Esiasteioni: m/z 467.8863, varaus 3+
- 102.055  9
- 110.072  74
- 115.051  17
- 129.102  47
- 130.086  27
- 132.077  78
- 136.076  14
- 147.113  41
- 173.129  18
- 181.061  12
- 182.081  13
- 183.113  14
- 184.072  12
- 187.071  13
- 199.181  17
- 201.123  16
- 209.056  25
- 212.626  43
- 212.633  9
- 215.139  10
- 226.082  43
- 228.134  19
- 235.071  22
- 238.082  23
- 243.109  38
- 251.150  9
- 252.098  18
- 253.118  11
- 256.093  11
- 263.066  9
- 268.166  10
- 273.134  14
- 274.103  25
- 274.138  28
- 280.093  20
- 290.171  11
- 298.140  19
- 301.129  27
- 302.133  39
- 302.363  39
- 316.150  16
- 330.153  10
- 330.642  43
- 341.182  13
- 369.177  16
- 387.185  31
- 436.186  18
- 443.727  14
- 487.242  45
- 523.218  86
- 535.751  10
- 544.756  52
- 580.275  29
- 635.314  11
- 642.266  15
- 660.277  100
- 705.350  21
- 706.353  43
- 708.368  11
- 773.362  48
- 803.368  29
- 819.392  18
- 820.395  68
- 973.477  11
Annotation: y1 at 147.11, y3 at 436.19, y4 at 523.22, y5 at 660.28, y5 2+ at 330.64, y6 at 773.36, y6 2+ at 387.19, y7 2+ at 443.73, y8 at 973.48, y8 2+ at 487.24, y9 2+ at 544.76, y10 2+ at 580.28, b2 at 243.11, y1-H2O at 129.10, y1-NH3 at 130.09, y5-H2O at 642.27, y9-H2O 2+ at 535.75, b2-NH3 at 226.08, int SL-CO at 173.13, int SL-H2O at 183.11, int AD at 187.07, int SL at 201.12, int IH at 251.15, int ADS-H2O at 256.09, int ADS at 274.10, int DSL-H2O at 298.14, int DSL at 316.15, Imm-E at 102.06, Imm-H at 110.07
Sequence: NQADSLIHSC(+57.02)EK, very high, 99%
Modifications: carbamidomethylation on C10 | Calculated monoisotopic mass: 1400.6354 Da | Matched intensity: 54% | Taxon: Legionella pneumophila | Neutral mass: 1400.637 Da

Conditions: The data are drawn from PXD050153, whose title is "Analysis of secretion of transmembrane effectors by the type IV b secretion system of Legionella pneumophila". The sample is from Legionella pneumophila. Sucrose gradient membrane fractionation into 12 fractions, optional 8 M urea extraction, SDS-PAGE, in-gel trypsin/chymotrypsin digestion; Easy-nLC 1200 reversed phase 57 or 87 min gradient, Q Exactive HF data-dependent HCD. The protease here was trypsin. The fragmentation method was HCD.